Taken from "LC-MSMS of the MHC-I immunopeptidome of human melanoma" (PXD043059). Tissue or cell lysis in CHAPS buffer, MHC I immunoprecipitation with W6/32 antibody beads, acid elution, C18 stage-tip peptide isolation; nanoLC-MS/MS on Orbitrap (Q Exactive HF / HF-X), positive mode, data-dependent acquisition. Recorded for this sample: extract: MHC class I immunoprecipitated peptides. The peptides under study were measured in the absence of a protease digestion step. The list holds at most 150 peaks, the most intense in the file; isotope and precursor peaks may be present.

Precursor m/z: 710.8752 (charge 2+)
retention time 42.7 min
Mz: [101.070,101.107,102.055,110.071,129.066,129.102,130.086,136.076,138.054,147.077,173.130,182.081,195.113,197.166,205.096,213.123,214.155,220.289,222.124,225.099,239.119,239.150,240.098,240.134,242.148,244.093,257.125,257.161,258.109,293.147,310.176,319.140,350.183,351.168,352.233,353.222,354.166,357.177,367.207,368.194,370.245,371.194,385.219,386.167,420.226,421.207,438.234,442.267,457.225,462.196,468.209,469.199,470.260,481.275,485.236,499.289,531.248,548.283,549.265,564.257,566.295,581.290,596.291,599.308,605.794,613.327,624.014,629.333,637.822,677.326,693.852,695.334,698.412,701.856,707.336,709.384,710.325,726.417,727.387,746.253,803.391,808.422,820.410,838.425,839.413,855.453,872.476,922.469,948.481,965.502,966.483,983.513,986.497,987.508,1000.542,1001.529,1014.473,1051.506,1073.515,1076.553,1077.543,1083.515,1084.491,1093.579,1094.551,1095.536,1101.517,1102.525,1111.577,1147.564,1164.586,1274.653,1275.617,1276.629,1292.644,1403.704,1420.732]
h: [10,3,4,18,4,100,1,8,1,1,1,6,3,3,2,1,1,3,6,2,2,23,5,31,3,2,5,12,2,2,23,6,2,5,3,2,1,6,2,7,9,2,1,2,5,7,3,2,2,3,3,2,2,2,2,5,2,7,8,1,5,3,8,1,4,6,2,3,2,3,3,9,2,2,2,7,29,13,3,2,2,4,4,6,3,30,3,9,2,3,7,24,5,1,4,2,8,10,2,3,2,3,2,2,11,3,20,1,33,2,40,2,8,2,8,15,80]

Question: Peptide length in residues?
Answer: Length: 11 residues.

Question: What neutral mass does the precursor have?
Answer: 1419.736 Da, from (m/z − 1.00728) × 2.

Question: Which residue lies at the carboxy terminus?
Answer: The residue is tyrosine (Y).

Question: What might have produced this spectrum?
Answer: KQLENLEQQKY
Confidence: confident

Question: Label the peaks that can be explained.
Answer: 101.070 is Q immonium, 101.107 is a1, 102.055 is E immonium, 136.076 is Y immonium, 182.081 is y1, 214.155 is int. QL-CO, 239.150 is b2-H2O, 240.098 is int. EQ-H2O, 240.134 is b2-NH3, 242.148 is int. QL, 244.093 is int. EN, 257.125 is int. QQ, 257.161 is b2, 258.109 is int. EQ, 293.147 is y2-NH3, 310.176 is y2, 352.233 is b3-H2O, 353.222 is b3-NH3, 357.177 is int. LEN, 370.245 is b3, 371.194 is int. QLE, 385.219 is int. QQK, 386.167 is int. EQQ, 420.226 is y3-H2O, 421.207 is y3-NH3, 438.234 is y3, 470.260 is int. LENL, 481.275 is b4-H2O, 485.236 is int. QLEN, 499.289 is b4, 548.283 is y4-H2O, 549.265 is y4-NH3, 566.295 is y4, 613.327 is b5, 637.822 is y10-H2O^2, 677.326 is y5-H2O, 695.334 is y5, 726.417 is b6, 808.422 is y6, 838.425 is b7-NH3, 855.453 is b7, 922.469 is y7, 965.502 is b8-H2O, 966.483 is b8-NH3, 983.513 is b8, 1051.506 is y8, 1093.579 is b9-H2O, 1094.551 is b9-NH3, 1111.577 is b9, 1147.564 is y9-NH3, 1164.586 is y9, 1274.653 is y10-H2O, 1275.617 is y10-NH3, 1276.629 is y10-NH3+i, 1292.644 is y10

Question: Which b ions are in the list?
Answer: b2, b3, b4, b5, b6, b7, b8 and b9.